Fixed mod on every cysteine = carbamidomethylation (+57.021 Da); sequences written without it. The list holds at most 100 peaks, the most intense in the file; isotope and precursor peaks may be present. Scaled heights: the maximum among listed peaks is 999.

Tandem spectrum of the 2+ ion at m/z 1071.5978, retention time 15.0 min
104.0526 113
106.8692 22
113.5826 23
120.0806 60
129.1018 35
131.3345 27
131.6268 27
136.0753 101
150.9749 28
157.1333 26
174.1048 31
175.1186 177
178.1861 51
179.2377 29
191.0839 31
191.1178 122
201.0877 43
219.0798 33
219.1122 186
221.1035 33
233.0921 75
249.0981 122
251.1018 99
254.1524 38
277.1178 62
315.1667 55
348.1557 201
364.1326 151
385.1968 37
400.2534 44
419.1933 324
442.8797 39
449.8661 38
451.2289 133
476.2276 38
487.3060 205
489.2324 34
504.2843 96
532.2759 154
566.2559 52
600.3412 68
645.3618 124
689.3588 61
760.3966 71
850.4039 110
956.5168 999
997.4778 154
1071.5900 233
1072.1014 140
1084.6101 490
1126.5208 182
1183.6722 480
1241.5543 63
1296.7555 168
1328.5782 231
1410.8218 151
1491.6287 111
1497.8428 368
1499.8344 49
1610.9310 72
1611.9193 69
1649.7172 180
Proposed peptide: AFEALLSNIVKPVASDIQAR - confident, 99%
Precursor error: -1.6 ppm
Explained intensity: 60%
Cleavages seen: 14 of 19
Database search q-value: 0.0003
Neutral mass: 2141.181 Da
Order taken from the database: A1-F2, P12-V13, S15-D16, I17-A19
Annotation:
ion	m/z
F immonium	120.08
y(1)	175.12
a(2)	191.12
int(EA)	201.09
b(2)	219.11
int(FE)	277.12
int(LSN)	315.17
b(3)	348.16
b(4)	419.19
y(4)	487.31
a(5)	504.28
b(5)	532.28
b(6)	645.36
y(6)	689.36
y(7)	760.40
y(9)	956.52
y(10)	1084.61
y(11)	1183.67
y(12)	1296.76
y(13)	1410.82
y(14)	1497.84
y(15)	1610.93

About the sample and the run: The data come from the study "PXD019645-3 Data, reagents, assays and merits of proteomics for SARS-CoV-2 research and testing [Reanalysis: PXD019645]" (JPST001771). Sample conditions: material: cells. The protease used was trypsin. Instrument for these spectra: Orbitrap Fusion Lumos.